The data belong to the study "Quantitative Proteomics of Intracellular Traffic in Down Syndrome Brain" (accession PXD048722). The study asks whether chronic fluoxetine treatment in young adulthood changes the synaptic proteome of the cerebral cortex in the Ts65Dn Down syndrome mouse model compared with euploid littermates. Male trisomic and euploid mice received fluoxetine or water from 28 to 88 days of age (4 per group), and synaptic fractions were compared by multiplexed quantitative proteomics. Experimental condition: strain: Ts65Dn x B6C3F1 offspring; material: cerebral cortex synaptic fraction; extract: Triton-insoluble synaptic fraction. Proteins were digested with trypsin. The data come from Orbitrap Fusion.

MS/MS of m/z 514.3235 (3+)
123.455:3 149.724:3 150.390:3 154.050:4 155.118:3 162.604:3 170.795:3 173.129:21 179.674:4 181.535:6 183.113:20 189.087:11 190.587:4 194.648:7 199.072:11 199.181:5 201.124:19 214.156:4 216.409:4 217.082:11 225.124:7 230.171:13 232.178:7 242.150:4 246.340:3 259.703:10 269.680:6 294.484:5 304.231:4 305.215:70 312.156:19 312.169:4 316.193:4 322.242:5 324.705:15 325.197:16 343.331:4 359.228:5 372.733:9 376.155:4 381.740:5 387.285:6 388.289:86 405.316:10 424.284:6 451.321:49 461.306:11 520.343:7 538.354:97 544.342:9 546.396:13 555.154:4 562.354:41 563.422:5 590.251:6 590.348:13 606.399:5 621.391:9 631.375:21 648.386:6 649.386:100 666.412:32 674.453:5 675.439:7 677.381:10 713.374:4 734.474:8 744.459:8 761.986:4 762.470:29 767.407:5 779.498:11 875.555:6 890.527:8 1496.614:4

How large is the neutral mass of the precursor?
1539.949 Da, the result of (m/z minus 1.00728) times 3.

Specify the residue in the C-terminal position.
Lysine, written K.

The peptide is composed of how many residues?
8 residues.

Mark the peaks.
a2 (173.129); b2-H2O (183.113); internal SE-CO (189.087); internal SE-H2O (199.072); b2 (201.124); internal LQ-CO (214.156); internal SE (217.082); internal LQ (242.150); y2²⁺ (269.680); cleaved tag (305.215); b3-H2O (312.156); y3-H2O²⁺ (324.705); y3-NH3²⁺ (325.197); b4-H2O²⁺ (372.733); b4²⁺ (381.740); y1 (451.321); y2-H2O (520.343); y2 (538.354); internal EK[+304.2071]-H2O (544.342); internal K[+304.2071]L (546.396); internal EK[+304.2071] (562.354); y5²⁺ (606.399); y3-NH3 (649.386); y3 (666.412); internal K[+304.2071]LQ (674.453); internal EK[+304.2071]L (675.439); a4 (734.474); b4-H2O (744.459); b4 (762.470); y4 (779.498); b5 (875.555)

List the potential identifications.
LSEK[+304.2071]LQSK[+304.2071] [0.99]

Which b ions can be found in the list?
b2, b4 and b5.

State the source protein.
Phosphatidylinositol 4-kinase alpha (Pi4ka, E9Q3L2), residues 465 to 472.